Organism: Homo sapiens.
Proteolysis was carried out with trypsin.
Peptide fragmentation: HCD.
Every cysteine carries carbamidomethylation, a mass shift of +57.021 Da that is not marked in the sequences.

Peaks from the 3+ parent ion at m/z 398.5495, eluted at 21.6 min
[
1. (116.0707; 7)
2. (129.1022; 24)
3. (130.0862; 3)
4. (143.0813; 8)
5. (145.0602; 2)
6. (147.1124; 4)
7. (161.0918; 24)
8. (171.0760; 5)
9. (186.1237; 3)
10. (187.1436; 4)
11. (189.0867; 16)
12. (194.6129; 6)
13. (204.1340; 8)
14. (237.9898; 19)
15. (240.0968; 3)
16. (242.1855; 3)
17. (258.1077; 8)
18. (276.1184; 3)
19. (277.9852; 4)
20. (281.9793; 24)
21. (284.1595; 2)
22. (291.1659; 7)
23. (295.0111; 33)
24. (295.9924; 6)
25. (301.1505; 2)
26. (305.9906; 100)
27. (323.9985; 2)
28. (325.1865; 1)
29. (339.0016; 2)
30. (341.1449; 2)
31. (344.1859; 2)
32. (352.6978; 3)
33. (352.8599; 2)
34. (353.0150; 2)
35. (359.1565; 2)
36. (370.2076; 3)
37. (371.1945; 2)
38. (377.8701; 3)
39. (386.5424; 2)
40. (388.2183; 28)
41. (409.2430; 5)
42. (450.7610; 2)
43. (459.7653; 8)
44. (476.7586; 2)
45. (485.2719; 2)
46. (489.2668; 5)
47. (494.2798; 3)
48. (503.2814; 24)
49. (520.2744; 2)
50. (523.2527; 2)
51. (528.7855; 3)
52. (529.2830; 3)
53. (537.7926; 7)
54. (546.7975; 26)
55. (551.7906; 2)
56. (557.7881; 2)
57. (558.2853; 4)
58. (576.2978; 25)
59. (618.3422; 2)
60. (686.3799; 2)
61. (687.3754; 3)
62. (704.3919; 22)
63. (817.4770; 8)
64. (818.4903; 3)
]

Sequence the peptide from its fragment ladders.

Charge 3+ and m/z 398.5495 put the neutral mass of the precursor at 1192.627 Da.

y ladder (C-terminus first), start = water + proton (19.018):
y1 147.1124: +128.0946 = K
y2 204.1340: +57.0216 = G
y3 291.1659: +87.0319 = S
y4 388.2183: +97.0524 = P
y5 489.2668: +101.0485 = T
y6 576.2978: +87.0310 = S
y7 704.3919: +128.0941 = K
y8 817.4770: +113.0851 = L/I
Remaining mass between the last y ion and MH+: 376.16 = residues not identified by this step

b series, reading in from the N-terminus, initial value a proton (1.007):
b2 189.0867: +188.0794 = a gap that fits G + M, or S + T (order open)
b3 276.1184: +87.0317 = S
b 618.3422: +342.2238 = residues not identified by this step

The complement of y 817.4770 lies 101.05 from b 276.1184: T

Combined: [188.0794 Da]STLKSTPSGK. These steps give only the mass of each gap. L is written for L/I.

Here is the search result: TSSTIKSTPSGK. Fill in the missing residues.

TS weighs 188.080, for the gap of 188.0794.
Its calculated mass is 1192.630 Da, and the precursor gives 1192.627.

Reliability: 99%
Identified fragments:
| m/z | ion |
|---|---|
| 129.1022 | y1-H2O+ |
| 130.0862 | y1-NH3+ |
| 145.0602 | int(SG) |
| 147.1124 | y1+ |
| 161.0918 | a2+ |
| 171.0760 | b2-H2O+ |
| 186.1237 | y2-H2O+ |
| 189.0867 | b2+ |
| 194.6129 | y4++ |
| 204.1340 | y2+ |
| 242.1855 | int(IK) |
| 258.1077 | b3-H2O+ |
| 276.1184 | b3+ |
| 291.1659 | y3+ |
| 344.1859 | b7-H2O++ |
| 352.6978 | y7++ |
| 359.1565 | b4-H2O+ |
| 370.2076 | y4-H2O+ |
| 371.1945 | y4-NH3+ |
| 388.2183 | y4+ |
| 409.2430 | y8++ |
| 450.7610 | y9-H2O++ |
| 459.7653 | y9++ |
| 489.2668 | y5+ |
| 494.2798 | y10-H2O++ |
| 503.2814 | y10++ |
| 537.7926 | y11-H2O++ |
| 546.7975 | y11++ |
| 558.2853 | y6-H2O+ |
| 576.2978 | y6+ |
| 618.3422 | b6+ |
| 686.3799 | y7-H2O+ |
| 704.3919 | y7+ |
| 817.4770 | y8+ |